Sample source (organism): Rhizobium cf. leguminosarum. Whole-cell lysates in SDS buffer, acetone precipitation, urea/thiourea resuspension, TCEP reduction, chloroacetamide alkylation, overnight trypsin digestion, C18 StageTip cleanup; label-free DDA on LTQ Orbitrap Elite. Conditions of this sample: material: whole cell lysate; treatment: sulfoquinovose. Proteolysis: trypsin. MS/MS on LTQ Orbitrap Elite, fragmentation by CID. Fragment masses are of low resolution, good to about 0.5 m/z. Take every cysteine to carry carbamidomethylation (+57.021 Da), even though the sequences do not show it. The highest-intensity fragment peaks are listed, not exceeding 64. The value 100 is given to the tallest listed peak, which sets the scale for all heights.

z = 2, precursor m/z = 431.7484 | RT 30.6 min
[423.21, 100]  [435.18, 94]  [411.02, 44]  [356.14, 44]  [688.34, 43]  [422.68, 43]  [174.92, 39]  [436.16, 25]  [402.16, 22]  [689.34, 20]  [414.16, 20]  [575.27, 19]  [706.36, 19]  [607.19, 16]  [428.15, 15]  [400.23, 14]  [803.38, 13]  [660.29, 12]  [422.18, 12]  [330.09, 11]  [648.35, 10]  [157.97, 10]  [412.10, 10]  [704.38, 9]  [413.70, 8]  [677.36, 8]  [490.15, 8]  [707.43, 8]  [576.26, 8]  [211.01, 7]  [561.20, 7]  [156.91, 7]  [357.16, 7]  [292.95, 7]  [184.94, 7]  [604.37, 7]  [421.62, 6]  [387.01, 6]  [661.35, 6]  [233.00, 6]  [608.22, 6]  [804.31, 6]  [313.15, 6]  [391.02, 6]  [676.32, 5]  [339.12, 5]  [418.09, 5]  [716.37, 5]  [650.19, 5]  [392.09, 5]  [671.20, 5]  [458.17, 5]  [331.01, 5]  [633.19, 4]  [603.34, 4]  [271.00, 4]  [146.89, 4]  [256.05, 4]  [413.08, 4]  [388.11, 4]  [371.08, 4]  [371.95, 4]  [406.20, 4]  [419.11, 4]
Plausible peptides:
1. RVGDFLR | confident
Modified residues: none
Elemental formula: C38H63N13O10
Monoisotopic mass: 861.4821 Da
Mass error: +0.2 ppm
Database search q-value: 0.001
Order not shown by the fragments: none
Fragment ions: 157.97 -> y1-NH3, 174.92 -> y1, 256.05 -> b2, 313.15 -> b3, 422.68 -> precursor-H2O++, 428.15 -> b4, 435.18 -> y3, 436.16 -> y3 isotope, 575.27 -> b5, 576.26 -> b5 isotope, 607.19 -> y5, 608.22 -> y5 isotope, 660.29 -> a6, 671.20 -> b6-NH3, 688.34 -> b6, 706.36 -> y6, 707.43 -> y6 isotope